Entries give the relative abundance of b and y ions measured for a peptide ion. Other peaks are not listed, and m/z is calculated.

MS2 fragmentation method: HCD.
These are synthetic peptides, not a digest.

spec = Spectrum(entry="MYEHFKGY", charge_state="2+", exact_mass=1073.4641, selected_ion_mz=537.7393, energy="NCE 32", peakList=[(182.081, 100.0, "y1"), (239.103, 52.0, "y2"), (295.111, 51.0, "b2"), (326.166, 37.0, "y5^2+"), (367.198, 82.0, "y3"), (390.687, 21.0, "y6^2+"), (424.154, 10.0, "b3"), (472.219, 77.0, "y7^2+"), (514.266, 76.0, "y4"), (561.213, 32.0, "b4"), (651.325, 99.0, "y5"), (708.281, 26.0, "b5"), (780.367, 85.0, "y6"), (836.376, 11.0, "b6"), (893.397, 20.0, "b7"), (943.431, 67.0, "y7")])

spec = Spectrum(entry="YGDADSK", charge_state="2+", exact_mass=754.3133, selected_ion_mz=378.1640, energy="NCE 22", peakList=[(147.113, 3.0, "y1"), (221.092, 14.0, "b2"), (234.145, 31.0, "y2"), (336.119, 6.0, "b3"), (349.172, 4.0, "y3"), (407.156, 2.0, "b4"), (420.209, 11.0, "y4"), (522.183, 8.0, "b5"), (535.236, 31.0, "y5"), (592.257, 100.0, "y6")])

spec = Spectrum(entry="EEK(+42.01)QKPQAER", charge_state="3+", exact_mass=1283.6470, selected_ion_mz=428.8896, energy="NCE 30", peakList=[(175.119, 21.0, "y1"), (300.659, 40.0, "y5^2+"), (304.162, 5.0, "y2"), (364.706, 39.0, "y6^2+"), (375.199, 23.0, "y3"), (428.735, 11.0, "y7^2+"), (503.257, 16.0, "y4"), (513.788, 44.0, "y8^2+"), (600.310, 100.0, "y5"), (728.405, 8.0, "y6"), (856.464, 1.0, "y7")])

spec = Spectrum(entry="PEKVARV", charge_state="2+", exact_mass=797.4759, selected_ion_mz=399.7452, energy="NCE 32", peakList=[(227.103, 24.0, "b2"), (274.187, 3.0, "y2"), (286.698, 5.0, "y5^2+"), (341.206, 3.0, "b6^2+"), (345.224, 33.0, "y3"), (351.219, 2.0, "y6^2+"), (355.198, 3.0, "b3"), (444.293, 52.0, "y4"), (454.266, 4.0, "b4"), (572.388, 100.0, "y5"), (701.430, 85.0, "y6")])

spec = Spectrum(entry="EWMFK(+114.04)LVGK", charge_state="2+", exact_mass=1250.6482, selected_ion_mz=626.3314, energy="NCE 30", peakList=[(147.113, 15.0, "y1"), (204.134, 83.0, "y2"), (303.203, 34.0, "y3"), (316.129, 38.0, "b2"), (403.250, 9.0, "y6^2+"), (416.287, 39.0, "y4"), (447.170, 8.0, "b3"), (468.770, 22.0, "y7^2+"), (561.810, 6.0, "y8^2+"), (594.238, 1.0, "b4"), (658.425, 52.0, "y5"), (805.493, 93.0, "y6"), (836.376, 2.0, "b5"), (936.534, 100.0, "y7"), (949.460, 2.0, "b6"), (1048.528, 4.0, "b7"), (1105.550, 2.0, "b8"), (1122.613, 2.0, "y8")])

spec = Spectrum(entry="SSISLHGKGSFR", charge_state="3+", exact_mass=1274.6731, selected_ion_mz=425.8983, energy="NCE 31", peakList=[(175.071, 20.0, "b2"), (175.119, 16.0, "y1"), (288.155, 4.0, "b3"), (322.187, 2.0, "y2"), (326.182, 3.0, "y6^2+"), (394.712, 90.0, "y7^2+"), (409.219, 2.0, "y3"), (434.238, 3.0, "b9^2+"), (451.254, 23.0, "y8^2+"), (466.241, 18.0, "y4"), (477.754, 1.0, "b10^2+"), (494.770, 100.0, "y9^2+"), (551.312, 54.0, "y10^2+"), (594.336, 9.0, "y5"), (594.828, 23.0, "y11^2+"), (651.357, 49.0, "y6"), (788.416, 17.0, "y7"), (901.500, 2.0, "y8"), (988.532, 3.0, "y9")])

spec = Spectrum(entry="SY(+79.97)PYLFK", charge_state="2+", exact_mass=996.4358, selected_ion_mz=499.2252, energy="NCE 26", peakList=[(147.113, 9.0, "y1"), (294.181, 12.0, "y2"), (331.069, 63.0, "b2"), (334.194, 4.0, "y5^2+"), (407.265, 8.0, "y3"), (455.709, 2.0, "y6^2+"), (570.329, 5.0, "y4"), (591.185, 4.0, "b4"), (667.381, 100.0, "y5"), (704.269, 4.0, "b5"), (910.411, 4.0, "y6")])

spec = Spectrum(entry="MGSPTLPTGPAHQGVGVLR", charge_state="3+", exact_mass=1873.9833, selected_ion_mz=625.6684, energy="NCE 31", peakList=[(175.119, 10.0, "y1"), (189.069, 11.0, "b2"), (276.101, 9.0, "b3"), (288.203, 2.0, "y2"), (433.254, 7.0, "y8^2+"), (444.293, 4.0, "y4"), (517.299, 6.0, "y10^2+"), (543.361, 1.0, "y5"), (545.809, 24.0, "y11^2+"), (596.333, 17.0, "y12^2+"), (600.383, 13.0, "y6"), (644.860, 100.0, "y13^2+"), (701.402, 15.0, "y14^2+"), (728.441, 14.0, "y7"), (751.926, 6.0, "y15^2+"), (800.452, 9.0, "y16^2+"), (865.500, 9.0, "y8"), (872.479, 1.0, "y18^2+"), (936.537, 2.0, "y9"), (1033.590, 6.0, "y10"), (1090.612, 5.0, "y11"), (1191.659, 4.0, "y12"), (1288.712, 15.0, "y13")])

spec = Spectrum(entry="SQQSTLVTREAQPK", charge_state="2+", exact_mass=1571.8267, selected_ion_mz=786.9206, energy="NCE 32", peakList=[(147.113, 9.1, "y1"), (216.098, 31.8, "b2"), (244.166, 100.0, "y2"), (344.156, 9.1, "b3"), (443.261, 6.8, "y4"), (679.375, 20.5, "y12^2+"), (728.405, 4.5, "y6"), (743.405, 6.8, "y13^2+"), (829.453, 18.2, "y7"), (928.521, 22.7, "y8"), (1041.605, 18.2, "y9"), (1130.580, 11.4, "b10"), (1142.653, 11.4, "y10"), (1201.617, 18.2, "b11"), (1229.685, 25.0, "y11"), (1329.676, 77.3, "b12"), (1357.743, 11.4, "y12")])

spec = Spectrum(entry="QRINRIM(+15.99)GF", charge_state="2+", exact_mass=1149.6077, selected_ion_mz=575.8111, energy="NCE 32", peakList=[(166.086, 100.0, "y1"), (223.108, 86.0, "y2"), (285.167, 37.2, "b2"), (334.701, 39.5, "b5^2+"), (370.143, 41.9, "y3"), (464.761, 18.6, "b7^2+"), (493.272, 25.6, "b8^2+"), (512.294, 30.2, "b4"), (753.371, 25.6, "y6"), (781.479, 16.3, "b6"), (866.455, 37.2, "y7")])

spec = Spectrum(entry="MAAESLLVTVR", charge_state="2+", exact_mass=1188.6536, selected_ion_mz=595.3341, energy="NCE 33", peakList=[(175.119, 16.0, "y1"), (203.085, 58.0, "b2"), (274.122, 36.0, "b3"), (274.187, 5.0, "y2"), (375.235, 24.0, "y3"), (403.165, 7.0, "b4"), (474.303, 39.0, "y4"), (490.197, 2.0, "b5"), (587.388, 64.0, "y5"), (603.281, 2.0, "b6"), (700.472, 34.0, "y6"), (716.365, 1.0, "b7"), (787.504, 100.0, "y7"), (916.546, 60.0, "y8"), (987.583, 99.0, "y9"), (1058.620, 36.0, "y10")])

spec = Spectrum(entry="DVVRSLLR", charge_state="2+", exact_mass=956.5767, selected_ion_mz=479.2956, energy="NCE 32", peakList=[(175.119, 62.0, "y1"), (215.103, 46.0, "b2"), (288.203, 4.0, "y2"), (314.171, 5.0, "b3"), (322.714, 10.0, "y5^2+"), (372.248, 28.0, "y6^2+"), (421.782, 100.0, "y7^2+"), (488.319, 4.0, "y4"), (644.420, 25.0, "y5"), (743.489, 13.0, "y6"), (783.472, 17.0, "b7")])